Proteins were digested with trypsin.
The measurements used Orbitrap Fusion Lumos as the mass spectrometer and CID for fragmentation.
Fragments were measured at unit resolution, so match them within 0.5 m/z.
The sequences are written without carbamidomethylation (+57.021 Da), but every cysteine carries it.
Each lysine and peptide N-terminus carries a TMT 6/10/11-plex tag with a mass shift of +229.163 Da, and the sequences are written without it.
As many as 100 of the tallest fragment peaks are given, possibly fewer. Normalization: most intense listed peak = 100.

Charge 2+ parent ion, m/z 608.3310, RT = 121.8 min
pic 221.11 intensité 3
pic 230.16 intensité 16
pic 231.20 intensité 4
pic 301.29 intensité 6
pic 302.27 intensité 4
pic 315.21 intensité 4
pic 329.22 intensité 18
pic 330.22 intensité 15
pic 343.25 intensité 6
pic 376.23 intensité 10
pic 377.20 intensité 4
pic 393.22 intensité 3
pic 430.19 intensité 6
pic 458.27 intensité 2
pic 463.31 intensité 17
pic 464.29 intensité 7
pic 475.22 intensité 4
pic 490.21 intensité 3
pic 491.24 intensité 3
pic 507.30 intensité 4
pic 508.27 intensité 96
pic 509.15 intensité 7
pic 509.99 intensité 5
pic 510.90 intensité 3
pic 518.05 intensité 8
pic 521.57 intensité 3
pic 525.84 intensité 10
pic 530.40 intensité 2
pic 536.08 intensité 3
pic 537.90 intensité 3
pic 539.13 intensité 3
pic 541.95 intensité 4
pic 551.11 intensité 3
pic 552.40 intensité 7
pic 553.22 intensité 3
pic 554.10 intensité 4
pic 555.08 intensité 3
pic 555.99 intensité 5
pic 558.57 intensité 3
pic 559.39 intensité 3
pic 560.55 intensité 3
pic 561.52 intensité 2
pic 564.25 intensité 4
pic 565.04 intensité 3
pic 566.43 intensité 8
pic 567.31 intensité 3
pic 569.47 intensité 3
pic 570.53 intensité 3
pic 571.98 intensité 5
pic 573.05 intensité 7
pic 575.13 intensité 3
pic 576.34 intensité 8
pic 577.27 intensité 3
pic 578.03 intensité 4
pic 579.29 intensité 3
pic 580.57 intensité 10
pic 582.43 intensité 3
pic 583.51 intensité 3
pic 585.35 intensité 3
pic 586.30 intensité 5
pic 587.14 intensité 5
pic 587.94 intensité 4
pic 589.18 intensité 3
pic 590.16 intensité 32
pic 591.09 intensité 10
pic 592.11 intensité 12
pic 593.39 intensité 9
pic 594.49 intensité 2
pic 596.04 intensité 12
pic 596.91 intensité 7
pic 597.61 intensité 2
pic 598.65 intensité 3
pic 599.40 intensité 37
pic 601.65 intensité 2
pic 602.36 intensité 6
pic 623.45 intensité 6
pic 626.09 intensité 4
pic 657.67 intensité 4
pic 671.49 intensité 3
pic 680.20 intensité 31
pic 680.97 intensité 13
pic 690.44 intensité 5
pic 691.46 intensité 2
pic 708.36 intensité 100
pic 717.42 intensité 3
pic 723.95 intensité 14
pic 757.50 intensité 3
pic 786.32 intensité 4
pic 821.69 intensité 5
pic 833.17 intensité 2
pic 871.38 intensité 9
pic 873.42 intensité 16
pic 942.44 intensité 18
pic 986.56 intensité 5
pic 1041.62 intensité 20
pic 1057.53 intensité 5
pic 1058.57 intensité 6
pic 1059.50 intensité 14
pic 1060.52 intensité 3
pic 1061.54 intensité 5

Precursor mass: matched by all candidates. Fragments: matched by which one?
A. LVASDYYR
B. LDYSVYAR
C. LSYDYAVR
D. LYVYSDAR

The answer is C. Matched b and y fragment ions: 3 for A, 6 for B, 12 for C and 3 for D.

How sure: very high, 99%
Assigned peaks: [(508.27, "y4"), (786.32, "y6"), (873.42, "y7"), (343.25, "b1"), (430.19, "b2"), (593.39, "b3"), (708.36, "b4"), (871.38, "b5"), (942.44, "b6"), (1041.62, "b7"), (491.24, "y4-NH3"), (576.34, "b3-NH3"), (690.44, "b4-H2O"), (315.21, "a1"), (599.40, "prec-H2O++"), (509.15, "y4 M+1"), (577.27, "b3-NH3 M+1"), (594.49, "b3 M+1"), (691.46, "b4-H2O M+1")]